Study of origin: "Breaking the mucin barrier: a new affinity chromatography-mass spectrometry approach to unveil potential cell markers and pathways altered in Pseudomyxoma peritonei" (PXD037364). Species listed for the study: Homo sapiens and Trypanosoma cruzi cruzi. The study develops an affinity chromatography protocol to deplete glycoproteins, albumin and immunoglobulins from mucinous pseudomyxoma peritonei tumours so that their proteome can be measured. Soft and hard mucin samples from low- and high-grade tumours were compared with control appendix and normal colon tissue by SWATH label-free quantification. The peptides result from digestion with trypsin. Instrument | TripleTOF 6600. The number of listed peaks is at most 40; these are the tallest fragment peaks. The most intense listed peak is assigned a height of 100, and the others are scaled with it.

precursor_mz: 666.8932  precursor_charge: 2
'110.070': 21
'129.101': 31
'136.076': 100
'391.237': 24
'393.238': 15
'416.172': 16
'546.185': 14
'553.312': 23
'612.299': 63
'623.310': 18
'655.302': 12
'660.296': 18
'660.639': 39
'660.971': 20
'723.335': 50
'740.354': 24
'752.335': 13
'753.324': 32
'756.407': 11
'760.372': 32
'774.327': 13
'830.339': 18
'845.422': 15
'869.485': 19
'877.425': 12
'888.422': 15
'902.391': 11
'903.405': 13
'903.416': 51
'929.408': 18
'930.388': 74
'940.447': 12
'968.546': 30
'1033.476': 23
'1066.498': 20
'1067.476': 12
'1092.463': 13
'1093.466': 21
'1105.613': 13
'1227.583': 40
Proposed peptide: KVHVIFNYKGK
Assignment confidence: 90%
Molecular formula: C64H101N17O14
Monoisotopic mass: 1331.7714 Da
Cleavages seen: 4 of 10
Precursor neutral mass: 1331.772 Da
Order taken from the database: K1-V2, F6-K11
Peak identities:
| m/z | ion |
|---|---|
| 110.070 | imm(H) |
| 129.101 | y1-H2O |
| 136.076 | imm(Y) |
| 553.312 | y9²⁺ |
| 756.407 | y6 |
| 869.485 | y7 |
| 968.546 | y8 |
| 1105.613 | y9 |